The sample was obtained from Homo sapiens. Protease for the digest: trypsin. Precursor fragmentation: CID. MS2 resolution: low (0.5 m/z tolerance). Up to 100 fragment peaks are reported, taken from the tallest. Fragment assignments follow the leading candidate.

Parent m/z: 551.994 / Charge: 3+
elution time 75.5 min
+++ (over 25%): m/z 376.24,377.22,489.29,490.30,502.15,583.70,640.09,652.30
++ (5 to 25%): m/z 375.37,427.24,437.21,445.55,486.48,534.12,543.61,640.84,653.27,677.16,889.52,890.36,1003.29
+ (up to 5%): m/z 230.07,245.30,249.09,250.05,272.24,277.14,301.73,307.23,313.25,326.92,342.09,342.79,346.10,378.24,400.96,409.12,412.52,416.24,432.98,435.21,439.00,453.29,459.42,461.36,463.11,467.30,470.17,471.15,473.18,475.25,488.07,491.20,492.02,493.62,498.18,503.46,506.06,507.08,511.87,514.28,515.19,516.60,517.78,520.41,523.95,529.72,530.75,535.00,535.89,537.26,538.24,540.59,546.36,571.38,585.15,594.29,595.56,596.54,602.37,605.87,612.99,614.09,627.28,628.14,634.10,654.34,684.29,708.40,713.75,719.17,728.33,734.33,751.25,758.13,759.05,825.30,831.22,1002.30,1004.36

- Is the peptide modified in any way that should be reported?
  Yes. Modification list: a TMT 6/10/11-plex tag on the N-terminus and a TMT 6/10/11-plex tag on K10.

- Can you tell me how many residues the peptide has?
  Residue count: 10.

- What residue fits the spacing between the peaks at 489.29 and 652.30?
  With a residue mass of 163.06, tyrosine (Y) matches the gap of 163.01.

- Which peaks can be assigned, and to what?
  y1 at 376.24, y1 isotope at 377.22, b6^2+ at 445.55, y2 at 489.29, y2 isotope at 490.30, b7^2+ at 502.15, b8^2+ at 583.70, b9^2+ at 640.09, y3 at 652.30, b6 at 889.52

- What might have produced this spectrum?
  (+229.16)-SNIVDMLYLK(+229.16)
Probability: 95%

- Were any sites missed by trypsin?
  Missed sites: 0.

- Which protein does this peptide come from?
  Metal transporter CNNM3 (CNNM3, Q8NE01), residues 357 to 366.